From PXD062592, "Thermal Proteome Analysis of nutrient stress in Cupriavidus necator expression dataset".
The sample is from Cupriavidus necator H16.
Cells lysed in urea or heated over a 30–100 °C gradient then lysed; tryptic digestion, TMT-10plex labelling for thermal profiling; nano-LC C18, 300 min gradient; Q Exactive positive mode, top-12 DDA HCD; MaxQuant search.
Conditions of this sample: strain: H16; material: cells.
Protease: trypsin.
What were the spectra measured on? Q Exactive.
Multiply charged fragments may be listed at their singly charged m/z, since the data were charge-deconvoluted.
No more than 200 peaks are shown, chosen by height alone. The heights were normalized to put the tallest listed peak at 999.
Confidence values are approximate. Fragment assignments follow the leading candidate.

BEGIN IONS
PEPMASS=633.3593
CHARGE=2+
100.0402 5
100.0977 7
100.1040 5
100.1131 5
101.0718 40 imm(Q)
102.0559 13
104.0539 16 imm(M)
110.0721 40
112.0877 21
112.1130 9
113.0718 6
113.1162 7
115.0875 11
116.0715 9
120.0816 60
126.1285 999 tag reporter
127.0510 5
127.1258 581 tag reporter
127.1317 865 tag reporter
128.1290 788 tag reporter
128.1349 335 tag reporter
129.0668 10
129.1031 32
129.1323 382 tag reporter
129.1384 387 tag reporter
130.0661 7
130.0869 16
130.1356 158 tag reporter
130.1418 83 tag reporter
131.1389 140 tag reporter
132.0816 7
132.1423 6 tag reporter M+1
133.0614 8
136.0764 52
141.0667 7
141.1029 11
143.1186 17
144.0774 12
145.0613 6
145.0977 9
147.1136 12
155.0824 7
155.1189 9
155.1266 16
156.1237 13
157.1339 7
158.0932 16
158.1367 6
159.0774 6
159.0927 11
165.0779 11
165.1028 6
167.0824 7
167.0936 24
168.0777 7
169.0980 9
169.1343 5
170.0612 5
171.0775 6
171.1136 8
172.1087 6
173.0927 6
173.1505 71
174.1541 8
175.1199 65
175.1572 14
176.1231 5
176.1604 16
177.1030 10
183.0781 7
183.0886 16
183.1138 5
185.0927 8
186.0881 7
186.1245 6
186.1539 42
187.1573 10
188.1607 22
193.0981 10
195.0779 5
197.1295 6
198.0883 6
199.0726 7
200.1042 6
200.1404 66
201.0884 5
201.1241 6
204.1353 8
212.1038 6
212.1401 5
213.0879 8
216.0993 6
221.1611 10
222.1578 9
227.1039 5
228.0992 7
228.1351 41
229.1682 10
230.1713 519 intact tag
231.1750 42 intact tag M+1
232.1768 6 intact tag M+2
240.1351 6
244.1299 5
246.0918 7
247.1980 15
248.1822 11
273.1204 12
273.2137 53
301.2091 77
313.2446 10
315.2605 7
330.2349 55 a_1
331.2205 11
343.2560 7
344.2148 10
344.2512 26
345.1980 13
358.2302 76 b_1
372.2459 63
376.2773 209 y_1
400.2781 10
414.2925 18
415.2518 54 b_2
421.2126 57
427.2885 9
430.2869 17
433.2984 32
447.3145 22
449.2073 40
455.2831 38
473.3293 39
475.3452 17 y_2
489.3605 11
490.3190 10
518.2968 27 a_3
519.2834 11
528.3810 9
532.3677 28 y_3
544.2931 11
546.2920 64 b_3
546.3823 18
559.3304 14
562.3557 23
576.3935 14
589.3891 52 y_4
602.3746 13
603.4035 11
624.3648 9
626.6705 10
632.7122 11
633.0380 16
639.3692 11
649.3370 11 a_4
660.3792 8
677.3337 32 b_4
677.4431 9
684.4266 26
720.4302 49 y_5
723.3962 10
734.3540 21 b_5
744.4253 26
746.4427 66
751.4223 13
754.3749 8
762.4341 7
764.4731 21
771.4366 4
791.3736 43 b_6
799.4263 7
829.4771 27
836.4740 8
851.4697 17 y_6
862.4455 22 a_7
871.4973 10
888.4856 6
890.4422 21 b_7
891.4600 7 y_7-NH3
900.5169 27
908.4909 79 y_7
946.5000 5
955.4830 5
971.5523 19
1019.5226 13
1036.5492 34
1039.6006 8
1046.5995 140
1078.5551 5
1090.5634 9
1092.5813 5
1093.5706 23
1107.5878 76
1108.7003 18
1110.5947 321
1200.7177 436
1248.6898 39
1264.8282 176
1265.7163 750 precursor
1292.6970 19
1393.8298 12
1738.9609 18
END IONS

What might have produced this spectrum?
(+229.16)-QGMMGGVK(+229.16)
Match probability: 99%

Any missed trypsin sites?
None.

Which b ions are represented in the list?
b1, b2, b3, b4, b5, b6 and b7.

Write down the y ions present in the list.
y1, y2, y3, y4, y5, y6 and y7.

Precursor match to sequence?
The calculated m/z equals 633.3591; accordingly, the error equals +0.2 ppm.